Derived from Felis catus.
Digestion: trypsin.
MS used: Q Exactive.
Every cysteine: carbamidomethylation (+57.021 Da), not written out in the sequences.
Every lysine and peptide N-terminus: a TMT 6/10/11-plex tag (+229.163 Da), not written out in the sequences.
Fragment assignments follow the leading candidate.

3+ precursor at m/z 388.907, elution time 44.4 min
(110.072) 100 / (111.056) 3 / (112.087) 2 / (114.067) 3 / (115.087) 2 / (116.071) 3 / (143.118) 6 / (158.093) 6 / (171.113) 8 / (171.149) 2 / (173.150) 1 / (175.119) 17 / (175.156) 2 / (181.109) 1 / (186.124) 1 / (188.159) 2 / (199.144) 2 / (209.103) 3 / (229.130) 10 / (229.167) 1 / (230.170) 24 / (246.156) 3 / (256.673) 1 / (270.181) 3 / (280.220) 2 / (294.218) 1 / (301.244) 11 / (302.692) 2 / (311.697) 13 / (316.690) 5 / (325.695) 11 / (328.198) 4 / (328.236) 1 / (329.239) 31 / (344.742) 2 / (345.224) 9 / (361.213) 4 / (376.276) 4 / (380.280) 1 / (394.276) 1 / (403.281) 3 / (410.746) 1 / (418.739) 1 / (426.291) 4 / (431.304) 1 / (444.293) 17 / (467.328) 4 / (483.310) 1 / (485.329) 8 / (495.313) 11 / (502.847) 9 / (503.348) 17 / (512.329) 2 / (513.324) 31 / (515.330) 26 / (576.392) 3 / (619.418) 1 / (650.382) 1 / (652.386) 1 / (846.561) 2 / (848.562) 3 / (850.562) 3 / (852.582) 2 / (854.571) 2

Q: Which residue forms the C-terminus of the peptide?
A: Residue: arginine (R).

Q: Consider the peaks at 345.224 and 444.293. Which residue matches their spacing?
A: gap=99.069; residue=valine (V); residue mass=99.068

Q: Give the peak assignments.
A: 110.07 immonium H, 513.32 b(3), 329.24 b(1), 515.33 y(5), 230.17 tag ion, 175.12 y(1), 444.29 y(4), 325.70 b(4)^2+, 301.24 a(1), 495.31 b(3)-H2O, 229.13 y(2)-NH3, 345.22 y(3), 485.33 a(3), 171.11 int. AV, 158.09 y(1)-NH3, 143.12 int. AV-CO, 316.69 b(4)-H2O^2+, 328.20 y(3)-NH3, 361.21 b(5)^2+, 426.29 b(2), 246.16 y(2), 270.18 int. AVV, 209.10 int. HA, 171.15 int. VV-CO, 199.14 int. VV, 112.09 immonium R-NH3, 181.11 int. HA-CO, 652.39 y(6), 418.74 y(8)^2+, 650.38 b(4), 410.75 b(6)^2+

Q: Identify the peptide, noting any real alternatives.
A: VPSHAVVAR
Probability correct: 99%
Could also be: none